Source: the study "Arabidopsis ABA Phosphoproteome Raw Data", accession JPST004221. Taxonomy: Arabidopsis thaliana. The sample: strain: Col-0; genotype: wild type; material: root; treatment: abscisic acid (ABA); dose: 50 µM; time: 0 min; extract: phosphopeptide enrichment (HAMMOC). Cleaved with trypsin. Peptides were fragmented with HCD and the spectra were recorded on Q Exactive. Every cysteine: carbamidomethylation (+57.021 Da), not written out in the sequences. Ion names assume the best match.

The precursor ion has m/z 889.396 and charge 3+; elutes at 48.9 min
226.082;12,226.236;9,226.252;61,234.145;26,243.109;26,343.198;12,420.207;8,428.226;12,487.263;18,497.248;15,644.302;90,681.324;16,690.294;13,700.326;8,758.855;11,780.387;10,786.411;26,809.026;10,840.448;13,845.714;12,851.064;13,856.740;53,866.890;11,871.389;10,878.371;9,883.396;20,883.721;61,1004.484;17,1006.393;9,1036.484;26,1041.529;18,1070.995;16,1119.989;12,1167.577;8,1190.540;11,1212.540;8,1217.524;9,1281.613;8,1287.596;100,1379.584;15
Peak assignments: {"y12": 1287.596, "y12++": 644.302, "precursor-NH3+++": 883.721, "precursor-H3PO4+++": 856.740, "b2": 243.109, "y2": 234.145, "y19++": 1036.484, "precursor-H2O+++": 883.396, "y9": 1004.484, "y6": 681.324, "y20-H3PO4++": 1070.995, "b12": 1379.584, "b5-H3PO4": 497.248, "b12++": 690.294, "y20++": 1119.989, "b2-NH3": 226.082, "b4": 428.226, "y16++": 866.890, "y14++": 758.855, "y11": 1190.540, "y7": 780.387, "b12-H3PO4": 1281.613, "y22++": 1212.540, "y4": 420.207}
Best candidate: NQGKS[Phospho]PLETDTQPGESHVNFGESK
Certainty: high
Also possible: n/a
Mods: phosphorylation on S5 | Calculated monoisotopic mass: 2665.1657 Da | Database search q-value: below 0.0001